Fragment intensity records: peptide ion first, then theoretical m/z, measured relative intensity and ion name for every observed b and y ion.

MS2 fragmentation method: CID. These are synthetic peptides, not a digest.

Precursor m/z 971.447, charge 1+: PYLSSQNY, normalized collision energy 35
```text
[296.124,5] y2
[374.207,25] b3
[424.183,11] y3
[461.239,36] b4
[511.215,14] y4
[548.271,16] b5
[598.247,25] y5
[676.330,80] b6
[711.331,48] y6
[790.373,100] b7
[874.394,8] y7
```

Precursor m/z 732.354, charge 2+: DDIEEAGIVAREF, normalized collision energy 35
```text
[231.061,2] b2
[295.129,6] y2
[344.145,3] b3
[451.230,33] y3
[473.188,5] b4
[496.264,3] y9++
[522.267,46] y4
[560.785,2] y10++
[585.293,21] b11++
[602.230,10] b5
[617.327,5] y11++
[621.336,54] y5
[649.815,100] b12++
[673.268,21] b6
[674.841,14] y12++
[791.441,31] y7
[843.373,40] b8
[862.478,13] y8
[942.441,34] b9
[991.521,10] y9
[1013.479,28] b10
[1120.563,7] y10
[1169.580,37] b11
[1298.622,12] b12
```

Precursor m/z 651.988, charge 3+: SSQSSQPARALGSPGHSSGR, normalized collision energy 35
```text
[272.135,5] y5++
[300.646,4] y6++
[303.130,7] b3
[319.172,4] y3
[349.172,21] y7++
[390.162,7] b4
[392.688,9] y8++
[406.204,11] y4
[421.199,4] y9++
[465.225,4] b9++
[477.194,7] b5
[500.744,14] b10++
[513.260,4] y11++
[543.263,18] y5
[557.286,14] b11++
[585.797,16] b12++
[591.310,5] y12++
[600.285,16] y6
[605.253,19] b6
[626.829,11] y13++
[629.313,35] b13++
[675.355,100] y14++
[677.839,9] b14++
[697.338,44] y7
[706.350,5] b15++
[739.385,37] y15++
[773.342,4] b8
[774.879,12] b16++
[782.901,40] y16++
[784.370,35] y8
[818.395,14] b17++
[826.417,91] y17++
[841.391,39] y9
[861.911,11] b18++
[890.446,21] y18++
[929.444,7] b9
[933.962,2] y19++
[954.475,5] y10
[1000.481,5] b10
[1025.512,2] y11
[1113.565,7] b11
[1170.586,4] b12
[1257.618,7] b13
```

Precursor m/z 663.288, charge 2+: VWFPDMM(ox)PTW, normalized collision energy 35
```text
[205.097,5] y1
[286.155,32] b2
[306.145,3] y2
[403.198,32] y3
[433.223,44] b3
[530.276,4] b4
[550.233,9] y4
[645.303,15] b5
[681.273,2] y5
[776.344,7] b6
[796.300,4] y6
[893.353,100] y7
[923.379,40] b7
[1020.432,2] b8
[1040.422,4] y8
[1121.479,20] b9
```

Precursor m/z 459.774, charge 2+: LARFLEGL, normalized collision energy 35
```text
[132.102,4] y1
[185.128,5] b2
[189.123,47] y2
[301.195,3] b5++
[318.166,11] y3
[341.230,13] b3
[365.716,9] b6++
[394.227,26] b7++
[403.232,7] y7++
[431.250,8] y4
[488.298,5] b4
[578.318,7] y5
[601.382,50] b5
[730.425,100] b6
[734.420,19] y6
[787.446,31] b7
[805.457,8] y7
```

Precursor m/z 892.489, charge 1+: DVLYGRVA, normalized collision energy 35
```text
[328.187,3] b3
[491.250,2] b4
[548.271,2] b5
[565.309,2] y5
[678.393,5] y6
[704.373,26] b6
[777.462,100] y7
[803.441,9] b7
```

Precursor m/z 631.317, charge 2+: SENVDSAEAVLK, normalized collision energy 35
```text
[217.082,10] b2
[260.197,10] y2
[331.125,9] b3
[359.265,6] y3
[430.302,26] y4
[466.258,2] y9++
[523.280,11] y10++
[545.220,32] b5
[559.345,16] y5
[587.801,4] y11++
[703.289,4] b7
[717.414,31] y7
[832.441,100] y8
[903.369,4] b9
[931.509,23] y9
[1002.437,11] b10
[1045.552,23] y10
[1115.521,4] b11
```

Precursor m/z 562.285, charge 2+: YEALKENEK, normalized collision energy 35
```text
[276.155,8] y2
[293.113,62] b2
[324.172,7] y5++
[364.150,51] b3
[380.714,2] y6++
[390.198,10] y3
[416.232,72] y7++
[477.234,7] b4
[480.753,21] y8++
[519.241,43] y4
[605.329,2] b5
[647.336,61] y5
[734.372,7] b6
[760.420,44] y6
[831.457,100] y7
[848.415,2] b7
[960.500,9] y8
[977.457,18] b8
```

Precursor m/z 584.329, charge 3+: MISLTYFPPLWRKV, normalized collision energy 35
```text
[245.132,5] b2
[448.279,4] y7++
[521.813,2] y8++
[603.345,4] y9++
[653.869,10] y10++
[710.411,5] y11++
[753.927,100] y12++
[810.469,11] y13++
```

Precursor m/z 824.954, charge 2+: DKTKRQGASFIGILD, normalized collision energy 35
```text
[407.730,1] b7++
[473.272,1] b4
[530.318,4] y5
[560.299,2] b10++
[616.841,18] b11++
[629.373,3] b5
[645.352,16] b12++
[652.870,4] y12++
[677.387,2] y6
[701.894,82] b13++
[703.394,5] y13++
[757.432,10] b6
[758.436,100] b14++
[764.419,5] y7
[767.441,41] y14++
[814.453,2] b7
[885.490,5] b8
[972.522,3] b9
[1119.591,7] b10
[1176.637,3] y11
[1232.675,8] b11
[1289.696,2] b12
[1304.732,11] y12
[1402.780,1] b13
[1405.780,1] y13
```

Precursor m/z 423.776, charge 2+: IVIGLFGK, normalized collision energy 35
```text
[213.160,35] b2
[317.700,2] y6++
[326.244,4] b3
[351.203,1] y3
[464.287,1] y4
[521.308,13] y5
[634.392,100] y6
[733.461,3] y7
```